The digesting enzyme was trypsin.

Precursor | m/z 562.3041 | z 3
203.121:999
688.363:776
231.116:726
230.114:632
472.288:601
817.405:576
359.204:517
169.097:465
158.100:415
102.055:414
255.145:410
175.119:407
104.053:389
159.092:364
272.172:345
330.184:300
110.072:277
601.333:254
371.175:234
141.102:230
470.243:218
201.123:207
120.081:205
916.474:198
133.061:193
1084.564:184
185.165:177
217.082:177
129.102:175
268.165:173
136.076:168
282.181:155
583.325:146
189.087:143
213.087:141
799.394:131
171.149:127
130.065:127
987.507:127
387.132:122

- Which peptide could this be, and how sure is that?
  1. MVVLSAPAVESELSPR (99%)

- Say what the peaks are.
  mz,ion
102.055,imm. E
104.053,imm. M
141.102,int. AP-CO
169.097,int. AP
175.119,y1
189.087,int. ES-CO
201.123,int. LS
203.121,a2
217.082,int. ES
231.116,b2
255.145,y2-NH3
268.165,int. PAV
272.172,y2
330.184,b3
359.204,y3
472.288,y4
583.325,b6-H2O
601.333,b6
688.363,y6
799.394,y7-H2O
817.405,y7
916.474,y8
987.507,y9
1084.564,b11